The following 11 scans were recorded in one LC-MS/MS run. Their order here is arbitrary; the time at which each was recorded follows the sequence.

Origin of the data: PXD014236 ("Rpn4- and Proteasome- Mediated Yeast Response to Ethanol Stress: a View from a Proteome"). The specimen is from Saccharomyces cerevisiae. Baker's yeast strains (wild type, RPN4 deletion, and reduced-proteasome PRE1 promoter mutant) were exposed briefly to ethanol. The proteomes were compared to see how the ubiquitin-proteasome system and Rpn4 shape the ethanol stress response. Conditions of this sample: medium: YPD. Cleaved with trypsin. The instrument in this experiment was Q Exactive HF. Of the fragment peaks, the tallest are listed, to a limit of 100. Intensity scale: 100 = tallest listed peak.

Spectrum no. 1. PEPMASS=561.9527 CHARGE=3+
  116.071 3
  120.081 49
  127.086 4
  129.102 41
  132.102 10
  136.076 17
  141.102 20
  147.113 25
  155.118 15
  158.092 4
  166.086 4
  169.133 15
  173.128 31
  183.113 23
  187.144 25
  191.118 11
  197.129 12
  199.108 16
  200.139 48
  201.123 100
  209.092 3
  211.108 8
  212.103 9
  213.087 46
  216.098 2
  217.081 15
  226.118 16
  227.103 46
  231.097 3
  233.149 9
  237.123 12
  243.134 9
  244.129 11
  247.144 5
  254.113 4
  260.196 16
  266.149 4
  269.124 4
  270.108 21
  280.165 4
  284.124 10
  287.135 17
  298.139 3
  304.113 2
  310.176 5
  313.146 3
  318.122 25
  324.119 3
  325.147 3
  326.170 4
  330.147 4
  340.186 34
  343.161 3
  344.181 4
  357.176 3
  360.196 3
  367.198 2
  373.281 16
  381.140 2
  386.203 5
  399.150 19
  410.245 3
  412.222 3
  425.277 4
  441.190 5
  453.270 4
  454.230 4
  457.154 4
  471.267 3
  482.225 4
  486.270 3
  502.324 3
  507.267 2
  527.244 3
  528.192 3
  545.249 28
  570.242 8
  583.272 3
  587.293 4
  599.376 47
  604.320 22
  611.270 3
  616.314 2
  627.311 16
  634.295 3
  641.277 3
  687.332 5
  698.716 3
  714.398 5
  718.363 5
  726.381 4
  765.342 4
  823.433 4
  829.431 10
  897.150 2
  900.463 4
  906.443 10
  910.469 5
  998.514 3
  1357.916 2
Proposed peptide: NLDKDTPADDPELLK
Conf.: 99%
Runners-up: -
Identified fragments:
* 147.113 = y1
* 260.196 = y2
* 373.281 = y3
* 187.144 = y3^2+
* 502.324 = y4
* 599.376 = y5
* 714.398 = y6
* 829.431 = y7
* 900.463 = y8
* 343.161 = b3
* 687.332 = b6
* 129.102 = y1-H2O
* 211.108 = b2-NH3
* 325.147 = b3-H2O
* 454.230 = b4-NH3
* 200.139 = a2
RT: 48.6 min

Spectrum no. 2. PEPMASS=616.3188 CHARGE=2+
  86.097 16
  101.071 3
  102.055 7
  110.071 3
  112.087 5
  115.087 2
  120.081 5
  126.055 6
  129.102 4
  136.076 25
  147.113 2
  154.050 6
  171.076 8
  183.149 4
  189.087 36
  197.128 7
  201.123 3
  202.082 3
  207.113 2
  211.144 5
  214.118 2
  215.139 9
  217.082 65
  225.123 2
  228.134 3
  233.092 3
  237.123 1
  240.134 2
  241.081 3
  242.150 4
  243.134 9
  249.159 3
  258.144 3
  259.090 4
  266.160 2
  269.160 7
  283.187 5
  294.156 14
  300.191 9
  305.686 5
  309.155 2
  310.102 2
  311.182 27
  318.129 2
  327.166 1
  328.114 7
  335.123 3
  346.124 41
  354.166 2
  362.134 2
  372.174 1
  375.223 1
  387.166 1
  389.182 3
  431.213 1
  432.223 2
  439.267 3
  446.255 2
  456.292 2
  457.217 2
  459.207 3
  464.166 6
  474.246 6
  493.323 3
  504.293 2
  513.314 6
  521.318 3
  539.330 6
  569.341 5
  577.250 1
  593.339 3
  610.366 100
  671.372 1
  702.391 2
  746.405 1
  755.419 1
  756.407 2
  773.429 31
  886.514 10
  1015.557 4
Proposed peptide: SEELYPGRPLA
Conf.: 99%
Runners-up: -
Identified fragments:
* 300.191 = y3
* 456.292 = y4
* 513.314 = y5
* 610.366 = y6
* 305.686 = y6^2+
* 773.429 = y7
* 886.514 = y8
* 1015.557 = y9
* 217.082 = b2
* 346.124 = b3
* 459.207 = b4
* 439.267 = y4-NH3
* 593.339 = y6-NH3
* 756.407 = y7-NH3
* 328.114 = b3-H2O
* 189.087 = a2
* 318.129 = a3
* 431.213 = a4
* 183.149 = int(PL-CO)
* 211.144 = int(PL)
* 215.139 = int(EL-CO)
* 225.123 = int(EL-H2O)
* 241.081 = int(EE-H2O)
* 243.134 = int(EL)
* 259.090 = int(EE)
* 311.182 = int(PGR)
* 354.166 = int(EEL-H2O)
* 372.174 = int(EEL)
* 474.246 = int(YPGR)
* 521.318 = int(PGRPL)
* 86.097 = Imm-L/I
* 102.055 = Imm-E
* 112.087 = Imm-R-NH3
* 136.076 = Imm-Y
RT: 53.8 min

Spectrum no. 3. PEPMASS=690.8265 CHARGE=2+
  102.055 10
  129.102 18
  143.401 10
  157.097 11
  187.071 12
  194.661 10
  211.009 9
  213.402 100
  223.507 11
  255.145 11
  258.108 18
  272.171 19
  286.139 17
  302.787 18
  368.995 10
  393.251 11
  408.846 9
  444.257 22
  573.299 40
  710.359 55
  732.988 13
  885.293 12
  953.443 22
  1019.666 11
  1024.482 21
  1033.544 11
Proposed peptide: VGEAANEHETAPR
Conf.: 99%
Runners-up: -
Identified fragments:
* 272.171 = y2
* 444.257 = y4
* 573.299 = y5
* 710.359 = y6
* 953.443 = y8
* 1024.482 = y9
* 157.097 = b2
* 286.139 = b3
* 255.145 = y2-NH3
* 129.102 = a2
* 187.071 = int(GE)
* 258.108 = int(GEA)
* 102.055 = Imm-E
RT: 20.3 min

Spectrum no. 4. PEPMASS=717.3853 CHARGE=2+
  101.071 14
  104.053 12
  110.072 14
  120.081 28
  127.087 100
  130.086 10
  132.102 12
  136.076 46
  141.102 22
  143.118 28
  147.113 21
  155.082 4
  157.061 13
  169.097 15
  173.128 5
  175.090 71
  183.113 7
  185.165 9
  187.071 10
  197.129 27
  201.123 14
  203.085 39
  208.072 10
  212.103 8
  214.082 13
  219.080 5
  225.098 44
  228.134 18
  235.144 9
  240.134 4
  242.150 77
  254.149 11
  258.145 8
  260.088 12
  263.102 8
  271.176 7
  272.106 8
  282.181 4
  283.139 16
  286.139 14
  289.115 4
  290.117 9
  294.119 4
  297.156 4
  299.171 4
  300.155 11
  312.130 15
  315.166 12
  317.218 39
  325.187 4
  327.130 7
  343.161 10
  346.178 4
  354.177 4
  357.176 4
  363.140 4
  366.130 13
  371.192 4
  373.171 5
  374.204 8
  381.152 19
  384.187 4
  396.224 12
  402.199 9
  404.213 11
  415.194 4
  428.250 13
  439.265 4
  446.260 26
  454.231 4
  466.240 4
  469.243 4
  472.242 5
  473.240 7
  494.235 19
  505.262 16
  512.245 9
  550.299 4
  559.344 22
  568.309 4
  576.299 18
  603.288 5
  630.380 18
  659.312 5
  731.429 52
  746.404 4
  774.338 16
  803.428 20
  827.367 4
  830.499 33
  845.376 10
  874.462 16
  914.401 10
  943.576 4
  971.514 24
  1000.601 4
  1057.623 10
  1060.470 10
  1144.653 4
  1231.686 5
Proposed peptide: AMSSGGLVTALEGLK
Conf.: 99%
Runners-up: -
Identified fragments:
* 147.113 = y1
* 317.218 = y3
* 446.260 = y4
* 559.344 = y5
* 630.380 = y6
* 731.429 = y7
* 830.499 = y8
* 943.576 = y9
* 1000.601 = y10
* 1057.623 = y11
* 1144.653 = y12
* 1231.686 = y13
* 203.085 = b2
* 290.117 = b3
* 130.086 = y1-NH3
* 428.250 = y4-H2O
* 272.106 = b3-H2O
* 175.090 = a2
* 228.134 = int(GGL)
* 289.115 = int(SSGG)
* 300.155 = int(LEG)
* 315.166 = int(SGGL)
* 371.192 = int(ALEG)
* 104.053 = Imm-M
RT: 81.4 min

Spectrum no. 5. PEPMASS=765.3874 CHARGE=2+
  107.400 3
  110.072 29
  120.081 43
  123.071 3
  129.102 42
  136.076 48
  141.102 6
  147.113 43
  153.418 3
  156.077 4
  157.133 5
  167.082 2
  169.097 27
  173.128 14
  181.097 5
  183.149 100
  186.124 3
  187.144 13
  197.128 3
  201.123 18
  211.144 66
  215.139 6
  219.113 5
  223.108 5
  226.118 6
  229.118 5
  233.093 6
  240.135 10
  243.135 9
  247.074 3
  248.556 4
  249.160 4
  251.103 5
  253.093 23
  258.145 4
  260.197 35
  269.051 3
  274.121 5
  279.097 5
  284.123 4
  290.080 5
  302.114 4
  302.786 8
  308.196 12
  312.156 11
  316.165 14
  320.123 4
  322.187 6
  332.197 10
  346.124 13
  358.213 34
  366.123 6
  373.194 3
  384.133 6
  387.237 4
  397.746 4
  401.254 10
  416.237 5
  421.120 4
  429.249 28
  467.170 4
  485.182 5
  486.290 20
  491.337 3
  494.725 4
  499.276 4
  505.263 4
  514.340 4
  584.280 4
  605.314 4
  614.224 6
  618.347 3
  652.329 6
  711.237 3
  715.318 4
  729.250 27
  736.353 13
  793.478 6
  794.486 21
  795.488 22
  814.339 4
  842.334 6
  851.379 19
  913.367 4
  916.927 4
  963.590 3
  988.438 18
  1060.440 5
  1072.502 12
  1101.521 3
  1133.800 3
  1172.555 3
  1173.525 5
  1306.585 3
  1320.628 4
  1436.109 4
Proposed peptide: PLFAIHDMTEDLK
Conf.: 99%
Runners-up: -
Identified fragments:
* 147.113 = y1
* 260.197 = y2
* 605.314 = y5
* 736.353 = y6
* 851.379 = y7
* 988.438 = y8
* 494.725 = y8^2+
* 1101.521 = y9
* 1172.555 = y10
* 211.144 = b2
* 358.213 = b3
* 429.249 = b4
* 129.102 = y1-H2O
* 183.149 = a2
* 401.254 = a4
* 201.123 = int(DL-CO)
* 219.113 = int(FA)
* 229.118 = int(DL)
* 233.093 = int(MT)
* 247.074 = int(DM)
* 253.093 = int(HD)
* 322.187 = int(AIH)
* 332.197 = int(LFA)
* 346.124 = int(TED)
* 384.133 = int(HDM)
* 485.182 = int(HDMT)
* 110.072 = Imm-H
* 120.081 = Imm-F
RT: 71.2 min

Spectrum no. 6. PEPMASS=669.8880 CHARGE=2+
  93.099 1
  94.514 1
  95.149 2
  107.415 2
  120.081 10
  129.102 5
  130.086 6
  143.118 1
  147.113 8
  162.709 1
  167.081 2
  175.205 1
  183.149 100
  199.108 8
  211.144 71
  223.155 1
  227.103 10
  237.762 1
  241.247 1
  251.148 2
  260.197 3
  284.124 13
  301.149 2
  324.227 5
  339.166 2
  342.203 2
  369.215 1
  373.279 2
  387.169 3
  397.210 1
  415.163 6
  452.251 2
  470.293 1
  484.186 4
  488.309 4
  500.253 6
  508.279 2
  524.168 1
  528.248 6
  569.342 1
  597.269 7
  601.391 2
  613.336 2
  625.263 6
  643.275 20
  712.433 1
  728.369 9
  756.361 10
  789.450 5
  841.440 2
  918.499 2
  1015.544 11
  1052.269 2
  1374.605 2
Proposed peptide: PILPEGMLDLIK
Conf.: 99%
Runners-up: -
Identified fragments:
* 147.113 = y1
* 260.197 = y2
* 373.279 = y3
* 488.309 = y4
* 601.391 = y5
* 789.450 = y7
* 918.499 = y8
* 1015.544 = y9
* 508.279 = y9^2+
* 211.144 = b2
* 324.227 = b3
* 129.102 = y1-H2O
* 130.086 = y1-NH3
* 470.293 = y4-H2O
* 183.149 = a2
* 199.108 = int(PE-CO)
* 227.103 = int(PE)
* 284.124 = int(PEG)
* 342.203 = int(LDL)
* 397.210 = int(LPEG)
* 415.163 = int(PEGM)
* 528.248 = int(PEGML)
* 643.275 = int(PEGMLD)
RT: 101.6 min

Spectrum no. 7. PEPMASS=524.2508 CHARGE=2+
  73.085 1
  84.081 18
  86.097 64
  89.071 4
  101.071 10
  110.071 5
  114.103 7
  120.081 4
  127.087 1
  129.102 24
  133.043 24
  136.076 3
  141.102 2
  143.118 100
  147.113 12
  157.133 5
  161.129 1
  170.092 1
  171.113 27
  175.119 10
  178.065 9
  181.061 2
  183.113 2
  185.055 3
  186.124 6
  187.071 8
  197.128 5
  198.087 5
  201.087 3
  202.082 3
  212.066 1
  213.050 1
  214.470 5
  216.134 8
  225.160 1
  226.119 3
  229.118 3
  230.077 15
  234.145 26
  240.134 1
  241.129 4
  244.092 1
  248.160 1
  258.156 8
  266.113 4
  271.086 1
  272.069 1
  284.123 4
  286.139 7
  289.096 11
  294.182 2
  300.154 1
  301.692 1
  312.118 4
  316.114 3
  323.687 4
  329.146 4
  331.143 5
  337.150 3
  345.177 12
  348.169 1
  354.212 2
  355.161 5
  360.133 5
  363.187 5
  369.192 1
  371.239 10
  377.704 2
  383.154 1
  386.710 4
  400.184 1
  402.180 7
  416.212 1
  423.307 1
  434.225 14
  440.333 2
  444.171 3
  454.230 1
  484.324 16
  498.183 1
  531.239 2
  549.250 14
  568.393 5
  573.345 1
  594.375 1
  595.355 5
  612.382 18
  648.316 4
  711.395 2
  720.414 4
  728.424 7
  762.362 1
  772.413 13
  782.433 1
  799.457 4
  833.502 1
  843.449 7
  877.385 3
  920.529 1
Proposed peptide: GLDNVDAESK
Conf.: 99%
Runners-up: -
Identified fragments:
* 147.113 = y1
* 234.145 = y2
* 363.187 = y3
* 434.225 = y4
* 549.250 = y5
* 648.316 = y6
* 762.362 = y7
* 877.385 = y8
* 171.113 = b2
* 286.139 = b3
* 400.184 = b4
* 129.102 = y1-H2O
* 216.134 = y2-H2O
* 345.177 = y3-H2O
* 416.212 = y4-H2O
* 531.239 = y5-H2O
* 383.154 = b4-NH3
* 143.118 = a2
* 187.071 = int(DA)
* 201.087 = int(AE)
* 202.082 = int(DN-CO)
* 229.118 = int(LD)
* 230.077 = int(DN)
* 316.114 = int(DAE)
* 329.146 = int(DNV)
* 444.171 = int(DNVD)
* 84.081 = Imm-K-NH3
* 86.097 = Imm-L/I
RT: 29.3 min

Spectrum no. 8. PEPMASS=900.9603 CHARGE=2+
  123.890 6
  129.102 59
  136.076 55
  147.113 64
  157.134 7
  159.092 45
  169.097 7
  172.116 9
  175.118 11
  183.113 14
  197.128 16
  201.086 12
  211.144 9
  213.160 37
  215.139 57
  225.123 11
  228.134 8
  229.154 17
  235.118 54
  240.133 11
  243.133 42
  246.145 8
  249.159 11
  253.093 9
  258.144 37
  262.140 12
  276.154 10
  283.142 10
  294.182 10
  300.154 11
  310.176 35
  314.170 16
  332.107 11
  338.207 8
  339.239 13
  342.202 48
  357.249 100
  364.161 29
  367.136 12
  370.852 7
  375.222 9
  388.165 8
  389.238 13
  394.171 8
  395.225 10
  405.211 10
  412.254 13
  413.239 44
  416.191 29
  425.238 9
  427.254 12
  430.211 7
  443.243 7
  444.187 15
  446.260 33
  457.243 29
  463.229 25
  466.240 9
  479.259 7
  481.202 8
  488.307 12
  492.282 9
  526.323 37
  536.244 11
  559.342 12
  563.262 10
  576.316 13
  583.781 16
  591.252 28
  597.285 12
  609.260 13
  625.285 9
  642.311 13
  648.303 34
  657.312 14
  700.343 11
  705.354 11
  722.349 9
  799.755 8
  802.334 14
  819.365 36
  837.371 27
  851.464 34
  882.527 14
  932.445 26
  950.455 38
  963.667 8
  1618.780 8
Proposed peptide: EINHDLDLPHEVIEK
Conf.: 99%
Runners-up: -
Identified fragments:
* 147.113 = y1
* 276.154 = y2
* 389.238 = y3
* 488.307 = y4
* 851.464 = y7
* 243.133 = b2
* 609.260 = b5
* 722.349 = b6
* 837.371 = b7
* 950.455 = b8
* 657.312 = b11^2+
* 129.102 = y1-H2O
* 258.144 = y2-H2O
* 225.123 = b2-H2O
* 591.252 = b5-H2O
* 819.365 = b7-H2O
* 932.445 = b8-H2O
* 583.781 = b10-H2O^2+
* 648.303 = b11-H2O^2+
* 215.139 = a2
* 342.202 = int(LDL)
* 364.161 = int(PHE)
* 367.136 = int(NHD)
* 463.229 = int(DLPH)
* 479.259 = int(HEVI)
* 481.202 = int(HDLD)
* 576.316 = int(PHEVI)
* 705.354 = int(PHEVIE)
RT: 52.6 min

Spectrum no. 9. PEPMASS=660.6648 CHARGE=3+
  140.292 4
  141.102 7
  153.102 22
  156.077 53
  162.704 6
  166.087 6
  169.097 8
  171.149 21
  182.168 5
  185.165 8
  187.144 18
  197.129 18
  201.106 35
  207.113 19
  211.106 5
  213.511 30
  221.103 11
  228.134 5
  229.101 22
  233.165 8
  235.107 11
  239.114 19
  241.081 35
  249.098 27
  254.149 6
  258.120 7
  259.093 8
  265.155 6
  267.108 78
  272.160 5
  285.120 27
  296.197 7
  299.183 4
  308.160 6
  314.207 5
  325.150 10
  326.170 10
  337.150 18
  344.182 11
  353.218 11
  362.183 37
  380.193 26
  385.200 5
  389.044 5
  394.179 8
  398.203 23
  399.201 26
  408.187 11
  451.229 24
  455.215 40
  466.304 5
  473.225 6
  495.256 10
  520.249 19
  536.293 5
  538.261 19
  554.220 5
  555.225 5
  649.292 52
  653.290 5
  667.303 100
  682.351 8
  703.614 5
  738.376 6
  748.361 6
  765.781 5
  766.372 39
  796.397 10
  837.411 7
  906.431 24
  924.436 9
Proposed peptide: HEIASEVASFLNGNIIEH
Conf.: 99%
Runners-up: -
Identified fragments:
* 156.077 = y1
* 285.120 = y2
* 398.203 = y3
* 682.351 = y6
* 796.397 = y7
* 267.108 = b2
* 380.193 = b3
* 451.229 = b4
* 538.261 = b5
* 667.303 = b6
* 766.372 = b7
* 837.411 = b8
* 924.436 = b9
* 249.098 = b2-H2O
* 362.183 = b3-H2O
* 520.249 = b5-H2O
* 649.292 = b6-H2O
* 325.150 = b6-H2O^2+
* 748.361 = b7-H2O
* 906.431 = b9-H2O
* 239.114 = a2
* 738.376 = a7
* 207.113 = int(SF-CO)
* 228.134 = int(LN)
* 235.107 = int(SF)
* 254.149 = int(IAS-H2O)
* 272.160 = int(IAS)
* 399.201 = int(LNGN)
RT: 90.1 min

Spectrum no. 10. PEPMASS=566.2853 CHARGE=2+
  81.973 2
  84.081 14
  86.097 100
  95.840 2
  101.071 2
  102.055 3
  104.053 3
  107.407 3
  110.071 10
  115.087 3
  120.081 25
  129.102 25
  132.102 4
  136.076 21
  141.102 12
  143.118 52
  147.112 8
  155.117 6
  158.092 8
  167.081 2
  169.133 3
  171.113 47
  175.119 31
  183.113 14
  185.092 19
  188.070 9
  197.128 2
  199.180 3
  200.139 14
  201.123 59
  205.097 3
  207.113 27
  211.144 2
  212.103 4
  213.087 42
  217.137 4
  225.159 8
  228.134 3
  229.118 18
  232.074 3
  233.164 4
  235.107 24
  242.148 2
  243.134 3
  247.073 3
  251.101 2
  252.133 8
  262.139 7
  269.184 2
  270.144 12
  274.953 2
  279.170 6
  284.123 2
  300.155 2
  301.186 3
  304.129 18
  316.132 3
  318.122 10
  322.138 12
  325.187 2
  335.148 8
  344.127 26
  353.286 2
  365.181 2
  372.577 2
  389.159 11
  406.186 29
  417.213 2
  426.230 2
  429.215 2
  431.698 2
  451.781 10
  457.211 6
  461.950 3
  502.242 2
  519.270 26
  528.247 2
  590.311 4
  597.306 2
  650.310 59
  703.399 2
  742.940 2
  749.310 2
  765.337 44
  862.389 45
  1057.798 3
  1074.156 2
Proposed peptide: GLVPDMIAC(cam)R
Conf.: 99%
Runners-up: -
Identified fragments:
* 175.119 = y1
* 335.148 = y2
* 406.186 = y3
* 519.270 = y4
* 650.310 = y5
* 765.337 = y6
* 862.389 = y7
* 431.698 = y7^2+
* 171.113 = b2
* 158.092 = y1-NH3
* 318.122 = y2-NH3
* 389.159 = y3-NH3
* 502.242 = y4-NH3
* 143.118 = a2
* 169.133 = int(VP-CO)
* 185.092 = int(PD-CO)
* 197.128 = int(VP)
* 213.087 = int(PD)
* 232.074 = int(AC(cam))
* 247.073 = int(DM)
* 344.127 = int(PDM)
* 457.211 = int(PDMI)
* 528.247 = int(PDMIA)
* 86.097 = Imm-L/I
* 104.053 = Imm-M
RT: 67.8 min

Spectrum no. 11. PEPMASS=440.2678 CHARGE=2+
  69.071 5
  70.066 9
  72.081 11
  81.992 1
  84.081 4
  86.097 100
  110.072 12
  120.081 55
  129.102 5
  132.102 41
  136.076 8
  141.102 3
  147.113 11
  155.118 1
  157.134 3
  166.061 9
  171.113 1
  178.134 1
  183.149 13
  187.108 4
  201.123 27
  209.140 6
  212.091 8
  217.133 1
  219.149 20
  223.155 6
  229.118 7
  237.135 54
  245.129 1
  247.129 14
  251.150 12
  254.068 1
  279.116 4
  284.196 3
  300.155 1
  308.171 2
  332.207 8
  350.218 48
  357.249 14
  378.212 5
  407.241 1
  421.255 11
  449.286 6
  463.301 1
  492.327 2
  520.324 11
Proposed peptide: VHLVAIDI
Conf.: 99%
Runners-up: -
Identified fragments:
* 132.102 = y1
* 247.129 = y2
* 237.135 = b2
* 350.218 = b3
* 449.286 = b4
* 520.324 = b5
* 229.118 = y2-H2O
* 332.207 = b3-H2O
* 209.140 = a2
* 492.327 = a5
* 171.113 = int(VA)
* 223.155 = int(HL-CO)
* 251.150 = int(HL)
* 284.196 = int(LVA)
* 300.155 = int(AID)
* 421.255 = int(HLVA)
* 72.081 = Imm-V
* 86.097 = Imm-L/I
* 110.072 = Imm-H
RT: 73.8 min